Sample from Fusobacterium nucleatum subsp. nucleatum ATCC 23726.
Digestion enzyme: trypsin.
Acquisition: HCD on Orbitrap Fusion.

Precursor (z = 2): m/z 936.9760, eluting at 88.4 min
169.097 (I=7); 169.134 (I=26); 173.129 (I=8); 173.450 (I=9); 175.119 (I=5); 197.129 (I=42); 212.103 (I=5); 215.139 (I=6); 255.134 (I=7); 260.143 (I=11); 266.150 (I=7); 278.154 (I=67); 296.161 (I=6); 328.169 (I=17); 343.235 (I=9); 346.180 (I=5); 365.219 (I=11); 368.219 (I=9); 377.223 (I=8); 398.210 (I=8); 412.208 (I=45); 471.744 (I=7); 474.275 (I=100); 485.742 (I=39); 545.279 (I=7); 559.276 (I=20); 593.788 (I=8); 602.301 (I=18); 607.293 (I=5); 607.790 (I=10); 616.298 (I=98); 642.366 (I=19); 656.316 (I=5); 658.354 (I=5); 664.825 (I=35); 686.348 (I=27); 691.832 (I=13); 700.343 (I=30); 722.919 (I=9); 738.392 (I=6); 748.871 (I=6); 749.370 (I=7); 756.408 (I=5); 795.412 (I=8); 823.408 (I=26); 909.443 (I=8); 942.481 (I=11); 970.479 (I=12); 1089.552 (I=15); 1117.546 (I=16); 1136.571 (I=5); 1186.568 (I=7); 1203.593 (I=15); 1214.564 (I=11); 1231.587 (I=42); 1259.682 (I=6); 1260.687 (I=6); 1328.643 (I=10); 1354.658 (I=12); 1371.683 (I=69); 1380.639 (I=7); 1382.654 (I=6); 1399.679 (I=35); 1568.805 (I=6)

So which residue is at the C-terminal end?
Lysine, written K.

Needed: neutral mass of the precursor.
That works out to 1871.937 Da: (m/z − 1.00728) × 2.

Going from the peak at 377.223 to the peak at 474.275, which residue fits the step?
Gap 97.052: proline (P), residue mass 97.053.

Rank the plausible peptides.
#1 RPMIGMHFFNPAPVMK: 0.99

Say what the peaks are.
474.275,y4
616.298,b10++
1371.683,a12
278.154,y2
1231.587,b10
197.129,int. PV
485.742,b8++
664.825,b11++
1399.679,b12
700.343,b12++
686.348,b6
169.134,int. PV-CO
823.408,b7
559.276,b9++
642.366,y6
328.169,int. PVM
1117.546,b9
1089.552,a9
1203.593,a10
691.832,b12-NH3++
970.479,b8
942.481,a8
1214.564,b10-NH3
365.219,int. PAPV
260.143,y2-H2O
607.790,b10-NH3++
1328.643,b11
795.412,a7
377.223,y3
169.097,int. PA
266.150,int. PAP
749.370,b13++ isotope
1382.654,b12-NH3
748.871,b13++
607.293,b10-H2O++
656.316,b11-NH3++
212.103,int. NP
756.408,y7
658.354,a6

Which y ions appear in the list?
y2, y3, y4, y6 and y7.

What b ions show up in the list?
b6, b7, b8, b9, b10, b11, b12 and b13.

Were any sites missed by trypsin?
None present.

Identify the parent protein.
3-hydroxyacyl-CoA dehydrogenase, NAD binding domain protein (hbd, D5RAC0), residues 129 to 144.